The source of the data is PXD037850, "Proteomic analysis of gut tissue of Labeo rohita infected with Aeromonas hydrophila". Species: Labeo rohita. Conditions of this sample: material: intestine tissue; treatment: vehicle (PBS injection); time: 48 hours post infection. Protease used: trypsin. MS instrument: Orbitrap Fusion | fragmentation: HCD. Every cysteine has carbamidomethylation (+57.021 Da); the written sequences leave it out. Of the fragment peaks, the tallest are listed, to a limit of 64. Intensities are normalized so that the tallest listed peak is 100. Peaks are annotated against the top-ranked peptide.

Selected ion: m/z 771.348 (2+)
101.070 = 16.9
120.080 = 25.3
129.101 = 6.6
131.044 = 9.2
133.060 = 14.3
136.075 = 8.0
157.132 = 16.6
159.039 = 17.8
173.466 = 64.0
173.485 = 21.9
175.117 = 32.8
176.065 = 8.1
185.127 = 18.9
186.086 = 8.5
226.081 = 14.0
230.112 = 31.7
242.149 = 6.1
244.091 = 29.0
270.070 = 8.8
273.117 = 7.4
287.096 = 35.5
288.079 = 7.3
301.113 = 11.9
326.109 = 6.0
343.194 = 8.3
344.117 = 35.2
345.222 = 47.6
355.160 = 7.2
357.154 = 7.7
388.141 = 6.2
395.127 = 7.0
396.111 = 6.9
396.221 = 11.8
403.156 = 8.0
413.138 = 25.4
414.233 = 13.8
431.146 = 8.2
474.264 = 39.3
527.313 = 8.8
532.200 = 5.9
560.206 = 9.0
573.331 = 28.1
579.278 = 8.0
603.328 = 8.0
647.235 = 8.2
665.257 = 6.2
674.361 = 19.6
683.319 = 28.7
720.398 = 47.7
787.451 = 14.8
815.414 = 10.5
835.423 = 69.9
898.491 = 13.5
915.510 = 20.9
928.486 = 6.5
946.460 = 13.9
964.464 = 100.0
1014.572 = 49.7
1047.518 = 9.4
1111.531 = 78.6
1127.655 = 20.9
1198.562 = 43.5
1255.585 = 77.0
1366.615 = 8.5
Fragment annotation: {"y1 +R": 175.12, "y3 +GL": 345.22, "y4 +E": 474.26, "y5 +V": 573.33, "y6 +F": 720.40, "y7 +D": 835.42, "y8 +E": 964.46, "y9 +F": 1111.53, "y10 +S": 1198.56, "y11 +G": 1255.59, "b1 +(+43.01)-D": 159.04, "b2 +Q": 287.10, "b3 +G": 344.12, "b4 +S": 431.15, "y8-H2O": 946.46, "y12-NH3": 1366.62, "y12-H2O++": 683.32, "b2-NH3": 270.07, "b3-H2O": 326.11, "b4-H2O": 413.14, "b5-H2O": 560.21, "a1": 131.04, "a4": 403.16, "internal-QG": 186.09, "internal-QGS": 273.12, "Imm-Q": 101.07, "Imm-F": 120.08}
Candidate: (+43.01)-DQGSFEDFVEGLR, fairly confident
Explained intensity: 61% | Organism: Labeo rohita